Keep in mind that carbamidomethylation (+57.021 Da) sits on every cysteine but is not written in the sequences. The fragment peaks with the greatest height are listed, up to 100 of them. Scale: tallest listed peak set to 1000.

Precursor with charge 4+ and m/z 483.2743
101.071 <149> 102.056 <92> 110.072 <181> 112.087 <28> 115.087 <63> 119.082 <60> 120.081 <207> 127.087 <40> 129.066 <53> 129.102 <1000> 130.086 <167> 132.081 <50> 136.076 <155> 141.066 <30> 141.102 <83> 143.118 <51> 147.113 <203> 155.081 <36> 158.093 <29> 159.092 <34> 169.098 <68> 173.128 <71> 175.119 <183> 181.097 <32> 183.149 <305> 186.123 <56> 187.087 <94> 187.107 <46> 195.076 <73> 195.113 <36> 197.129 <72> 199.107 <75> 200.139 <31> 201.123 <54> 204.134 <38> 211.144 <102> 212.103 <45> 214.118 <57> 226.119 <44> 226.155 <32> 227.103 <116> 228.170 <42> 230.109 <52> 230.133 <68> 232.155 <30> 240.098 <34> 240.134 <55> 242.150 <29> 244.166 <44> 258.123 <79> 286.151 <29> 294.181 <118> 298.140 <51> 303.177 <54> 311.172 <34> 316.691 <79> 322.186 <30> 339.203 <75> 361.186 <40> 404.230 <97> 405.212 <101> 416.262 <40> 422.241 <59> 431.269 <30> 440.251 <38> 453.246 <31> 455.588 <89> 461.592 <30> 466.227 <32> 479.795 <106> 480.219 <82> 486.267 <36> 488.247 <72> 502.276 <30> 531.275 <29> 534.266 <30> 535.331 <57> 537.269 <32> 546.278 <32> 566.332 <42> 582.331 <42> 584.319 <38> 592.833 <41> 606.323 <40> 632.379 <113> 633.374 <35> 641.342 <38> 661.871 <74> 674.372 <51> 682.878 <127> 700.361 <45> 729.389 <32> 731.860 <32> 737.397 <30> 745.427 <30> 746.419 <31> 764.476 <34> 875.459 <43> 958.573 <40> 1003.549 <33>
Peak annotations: y1 at 147.113, y2 at 294.181, y3 at 422.241, y4 at 535.331, y5 at 632.379, y5++ at 316.691, y6 at 746.419, y7 at 875.459, y8 at 1003.549, y8++ at 502.276, y9++ at 566.332, y12++ at 737.397, b2 at 228.170, b6 at 700.361, b10++ at 592.833, y1-H2O at 129.102, y1-NH3 at 130.086, y3-H2O at 404.230, y3-NH3 at 405.212, y6-NH3 at 729.389, b2-NH3 at 211.144, b4-NH3 at 440.251, b10-NH3++ at 584.319, b11-NH3++ at 641.342, int PLQ at 339.203, int NPLQ at 453.246, int PLQF at 486.267, immonium Q at 101.071, immonium E at 102.056, immonium F at 120.081
Best candidate: KVTQQDVKKENPLQFK
How sure: confident, 99%
Alternative assignments: none close
Mods: none | Theoretical neutral mass: 1929.0684 Da | Precursor error: -0.1 ppm | Bonds covered: 12 of 15 | Protein: Radixin (RDX, P35241) | Organism: Homo sapiens | Neutral mass: 1929.068 Da

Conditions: Sample origin: Homo sapiens. Experimental condition: strain: ZR-75-1; material: cultured breast cancer cells; health: breast carcinoma cell line; method: label-free LC-MS/MS, Q Exactive. Proteolysis: trypsin. MS2 fragmentation method: HCD.